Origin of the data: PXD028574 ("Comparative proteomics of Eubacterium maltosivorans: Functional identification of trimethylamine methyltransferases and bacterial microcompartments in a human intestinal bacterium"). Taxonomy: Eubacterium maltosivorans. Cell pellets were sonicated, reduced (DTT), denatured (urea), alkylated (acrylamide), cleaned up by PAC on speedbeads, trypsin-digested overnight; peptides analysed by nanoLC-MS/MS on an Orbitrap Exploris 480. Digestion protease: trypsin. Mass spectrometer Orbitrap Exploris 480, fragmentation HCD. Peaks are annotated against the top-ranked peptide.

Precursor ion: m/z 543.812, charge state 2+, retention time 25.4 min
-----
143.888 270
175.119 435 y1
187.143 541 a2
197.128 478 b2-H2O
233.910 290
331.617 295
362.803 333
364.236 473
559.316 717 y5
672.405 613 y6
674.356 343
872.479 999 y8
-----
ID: LTAELLDVGR
Assignment confidence: 0.90
Calculated monoisotopic mass: 1085.6081 Da; Cleavages seen: 4 of 9; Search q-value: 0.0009; Source protein: Exopolyphosphatase (CPZ25_014475, A0A4P9CC88); Protein positions: 372-381